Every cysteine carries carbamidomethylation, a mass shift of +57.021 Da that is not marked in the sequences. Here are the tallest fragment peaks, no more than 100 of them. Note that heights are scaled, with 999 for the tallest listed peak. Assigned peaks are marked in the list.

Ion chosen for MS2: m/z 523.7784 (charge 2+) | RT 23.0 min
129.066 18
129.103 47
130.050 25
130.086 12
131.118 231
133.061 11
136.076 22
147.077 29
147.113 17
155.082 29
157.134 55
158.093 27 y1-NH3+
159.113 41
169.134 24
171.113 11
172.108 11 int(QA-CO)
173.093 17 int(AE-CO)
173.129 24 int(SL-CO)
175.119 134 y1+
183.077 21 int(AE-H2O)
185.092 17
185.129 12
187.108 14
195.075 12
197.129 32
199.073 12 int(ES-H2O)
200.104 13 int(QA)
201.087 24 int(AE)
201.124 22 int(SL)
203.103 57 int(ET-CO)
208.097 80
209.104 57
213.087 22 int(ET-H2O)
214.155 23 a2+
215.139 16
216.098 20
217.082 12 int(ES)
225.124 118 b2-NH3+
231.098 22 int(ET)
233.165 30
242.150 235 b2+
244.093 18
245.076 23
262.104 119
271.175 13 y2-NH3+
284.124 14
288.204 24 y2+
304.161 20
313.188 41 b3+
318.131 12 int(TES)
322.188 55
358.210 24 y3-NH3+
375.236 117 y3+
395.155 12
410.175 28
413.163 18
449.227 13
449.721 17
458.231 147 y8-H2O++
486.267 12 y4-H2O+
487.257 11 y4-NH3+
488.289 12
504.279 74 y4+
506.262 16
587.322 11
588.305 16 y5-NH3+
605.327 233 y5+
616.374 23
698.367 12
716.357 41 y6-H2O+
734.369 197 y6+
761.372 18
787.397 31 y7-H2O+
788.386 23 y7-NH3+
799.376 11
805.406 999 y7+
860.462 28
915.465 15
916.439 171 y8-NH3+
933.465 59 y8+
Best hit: LQAETESLR [99%]
Chemical formula: C43H75N13O17 | Precursor error: +1.8 ppm | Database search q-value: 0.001 | From protein: Phakinin (BFSP2, Q13515) | Location: 331-339 | Measured neutral mass: 1045.542 Da | Peptide ends: one end was not made by the enzyme | Stretches of unproven order: none

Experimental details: The sample derives from Homo sapiens. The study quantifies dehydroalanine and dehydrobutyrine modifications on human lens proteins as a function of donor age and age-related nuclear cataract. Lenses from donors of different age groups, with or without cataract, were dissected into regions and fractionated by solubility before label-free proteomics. Lens regions homogenized and split into water-soluble, urea-soluble and urea-insoluble fractions; reduced, alkylated, trypsin-digested, STAGE-tip cleaned; nanoLC C18 90-min gradient, Q Exactive Plus, data-dependent HCD MS/MS. Sample conditions: material: lens fiber cells; extract: urea-soluble fraction. The protease used was trypsin. Fragmentation method: HCD.